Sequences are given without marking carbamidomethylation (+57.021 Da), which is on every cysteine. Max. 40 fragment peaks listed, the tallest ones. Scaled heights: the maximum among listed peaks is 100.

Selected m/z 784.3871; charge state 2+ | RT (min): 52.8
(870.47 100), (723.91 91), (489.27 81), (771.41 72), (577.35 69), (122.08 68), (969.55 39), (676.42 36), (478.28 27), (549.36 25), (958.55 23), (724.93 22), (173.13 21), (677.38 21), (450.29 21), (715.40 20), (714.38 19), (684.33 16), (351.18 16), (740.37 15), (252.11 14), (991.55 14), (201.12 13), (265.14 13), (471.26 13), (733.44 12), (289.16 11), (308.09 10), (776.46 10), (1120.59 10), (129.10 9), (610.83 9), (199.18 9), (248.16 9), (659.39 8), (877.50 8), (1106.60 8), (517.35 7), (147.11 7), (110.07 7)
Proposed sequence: SLSCENTVCTLRK (90%)
Modifications: only the fixed ones | Molecular formula: C62H110N20O23S2 | Error: +6.5 ppm | Explained intensity: 13% | Backbone bonds with an ion: 7 of 12 | Protein match: Microplusin preprotein-like (Q4PMP5) | Taxon: Ixodes scapularis | Cleavage: one end was not made by the enzyme | Residues the ladder does not order: S1-L2, S3-C4, T7-V8, T10-R12
Labelled peaks:
129.10,y1-H2O+
147.11,y1+
173.13,a2+
201.12,b2+
517.35,y4+
677.38,y5+
684.33,y11++
877.50,y7+
991.55,y8+
1120.59,y9+

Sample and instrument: Species listed for the study: Ixodes scapularis and Oryctolagus cuniculus. Sample details: extract: urea protein extract, trypsin digest. The enzyme used for digestion was trypsin. The instrument in this experiment was Q Exactive HF.